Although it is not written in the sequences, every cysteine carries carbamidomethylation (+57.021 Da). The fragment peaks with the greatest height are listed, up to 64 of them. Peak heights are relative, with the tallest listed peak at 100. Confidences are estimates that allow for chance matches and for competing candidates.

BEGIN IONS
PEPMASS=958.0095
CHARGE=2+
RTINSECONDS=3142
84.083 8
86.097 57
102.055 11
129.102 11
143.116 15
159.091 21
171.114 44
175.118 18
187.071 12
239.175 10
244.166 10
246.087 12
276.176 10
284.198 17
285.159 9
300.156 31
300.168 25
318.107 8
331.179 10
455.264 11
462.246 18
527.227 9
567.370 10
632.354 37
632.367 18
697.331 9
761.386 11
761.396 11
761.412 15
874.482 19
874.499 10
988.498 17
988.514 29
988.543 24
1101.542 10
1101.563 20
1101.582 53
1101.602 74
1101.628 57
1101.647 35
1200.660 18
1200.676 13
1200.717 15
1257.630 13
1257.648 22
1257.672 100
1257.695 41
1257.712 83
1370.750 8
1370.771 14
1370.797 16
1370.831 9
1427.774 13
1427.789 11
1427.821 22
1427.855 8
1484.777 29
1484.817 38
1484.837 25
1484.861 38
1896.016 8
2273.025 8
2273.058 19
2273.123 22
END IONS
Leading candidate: IGEMGGLGVLNLEGLWTR [0.99]
Modified residues: none
Molecular formula: C85H139N23O25S
Calculated mass: 1914.0033 Da
Bond coverage: 14 of 17
Neutral mass: 1914.004 Da
Order taken from the database: I1-G2, G14-L15, W16-T17
Identified fragments: 86.097 -> imm. L/I | 102.055 -> imm. E | 143.116 -> a2 | 159.091 -> imm. W | 171.114 -> b2 | 175.118 -> y1 | 300.156 -> b3 | 462.246 -> y3 | 527.227 -> b6-H2O | 632.354 -> y5 | 697.331 -> b8-H2O | 761.396 -> y6 | 874.482 -> y7 | 988.514 -> y8 | 1101.602 -> y9 | 1200.676 -> y10 | 1257.695 -> y11 | 1370.771 -> y12 | 1427.789 -> y13 | 1484.817 -> y14

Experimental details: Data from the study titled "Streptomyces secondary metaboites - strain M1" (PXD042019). organism=Streptomyces globisporus. Sample details: strain: M1 (rhizosphere isolate); material: mycelium (intracellular proteins); time: 3 days; extract: tryptic/Lys-C peptides of TCA-precipitated protein. The peptides come from proteins digested with trypsin. Spectrometer: TripleTOF 5600.